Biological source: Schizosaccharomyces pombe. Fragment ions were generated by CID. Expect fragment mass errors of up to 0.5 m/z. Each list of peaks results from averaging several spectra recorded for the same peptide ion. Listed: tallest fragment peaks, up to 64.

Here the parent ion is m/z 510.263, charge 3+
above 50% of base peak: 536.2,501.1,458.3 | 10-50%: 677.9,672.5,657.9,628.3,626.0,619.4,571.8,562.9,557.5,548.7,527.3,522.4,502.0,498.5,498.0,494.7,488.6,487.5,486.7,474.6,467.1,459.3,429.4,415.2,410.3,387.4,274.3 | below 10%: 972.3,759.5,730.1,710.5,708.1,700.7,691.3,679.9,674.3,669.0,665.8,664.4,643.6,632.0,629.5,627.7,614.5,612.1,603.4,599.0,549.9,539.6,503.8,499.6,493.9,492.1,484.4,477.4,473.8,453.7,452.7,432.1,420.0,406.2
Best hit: THLGGEDFDVALVR
Confidence: confident
Bonds covered: 7 of 13; Protein: Iron-sulfur cluster biogenesis chaperone, mitochondrial (ssc1, P22774); Location: 268-281; Organism: Schizosaccharomyces pombe; Order not shown by the fragments: T1-D7
Ions assigned: 536.2 b10++, 458.3 y4, 387.4 y3, 571.8 b11++, 628.3 b12++, 672.5 y6, 562.9 b11-H2O++, 486.7 b9++, 557.5 y5, 527.3 b10-H2O++, 619.4 b12-H2O++, 274.3 y2, 429.4 b8++, 459.3 y4 M+1, 677.9 b13++, 410.3 y7++, 669.0 b13-H2O++, 710.5 b7